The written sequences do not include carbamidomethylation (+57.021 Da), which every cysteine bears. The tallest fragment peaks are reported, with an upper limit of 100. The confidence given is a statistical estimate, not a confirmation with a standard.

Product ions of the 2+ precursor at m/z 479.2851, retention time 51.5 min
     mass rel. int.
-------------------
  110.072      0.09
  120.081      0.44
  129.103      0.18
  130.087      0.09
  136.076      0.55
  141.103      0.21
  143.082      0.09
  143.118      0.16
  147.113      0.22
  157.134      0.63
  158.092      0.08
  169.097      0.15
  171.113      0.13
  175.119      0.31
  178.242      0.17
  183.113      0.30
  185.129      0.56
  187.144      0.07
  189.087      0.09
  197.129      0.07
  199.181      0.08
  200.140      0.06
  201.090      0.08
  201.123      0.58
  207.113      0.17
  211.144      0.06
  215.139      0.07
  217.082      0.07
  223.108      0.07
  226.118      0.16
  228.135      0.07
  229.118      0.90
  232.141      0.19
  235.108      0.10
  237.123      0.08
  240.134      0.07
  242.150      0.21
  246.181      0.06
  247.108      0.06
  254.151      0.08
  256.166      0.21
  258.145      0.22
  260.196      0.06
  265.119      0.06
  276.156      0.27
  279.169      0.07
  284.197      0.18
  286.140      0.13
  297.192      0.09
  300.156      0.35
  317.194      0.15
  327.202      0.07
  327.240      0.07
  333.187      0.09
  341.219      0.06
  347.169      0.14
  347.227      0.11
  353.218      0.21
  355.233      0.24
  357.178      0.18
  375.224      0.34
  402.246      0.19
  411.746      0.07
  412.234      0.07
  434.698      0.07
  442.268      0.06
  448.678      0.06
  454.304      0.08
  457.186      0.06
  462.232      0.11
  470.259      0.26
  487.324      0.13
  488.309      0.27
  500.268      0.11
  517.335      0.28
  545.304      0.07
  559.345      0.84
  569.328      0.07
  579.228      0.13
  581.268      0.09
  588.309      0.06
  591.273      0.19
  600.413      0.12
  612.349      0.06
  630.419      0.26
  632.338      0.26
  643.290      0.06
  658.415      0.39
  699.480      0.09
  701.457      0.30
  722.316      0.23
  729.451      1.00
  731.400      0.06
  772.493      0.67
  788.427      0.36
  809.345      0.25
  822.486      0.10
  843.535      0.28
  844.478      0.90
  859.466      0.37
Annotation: y1 +K 147.11, y2 +E 276.16, y3 +V 375.22, y4 +L 488.31, y5 +A 559.35, y6 +V 658.42, y7 +A 729.45, y8 +D 844.48, b2 +LD 229.12, b3 +A 300.16, b5 +VA 470.26, y1-H2O 129.10, y1-NH3 130.09, y2-H2O 258.15, a2 201.12, a5 442.27, int(AVA) 242.15, int(VAL) 284.20, int(DAV) 286.14, int(AVAL) 355.23, int(DAVA) 357.18
First choice: LDAVALVEK
Confidence: confident, 99%
PTMs: none; Formula: C43H76N10O14; Error: +1.5 ppm; Bond coverage: 8 of 8; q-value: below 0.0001; Neutral mass: 956.556 Da
Probably co-isolated: LAAALGLTVK, 2+, precursor 478.81. Ions: b2 185.13, y2 246.18, b3 256.17, b4 327.20, y3 347.23, y5 517.34, y6 630.42, y7 701.46, y8 772.49, y9 843.54

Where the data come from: The sample was taken from Moorella thermoacetica ATCC 39073. Experimental condition: strain: ATCC 39073. Digestion protease: trypsin. MS instrument: Orbitrap Fusion Lumos | fragmentation: HCD.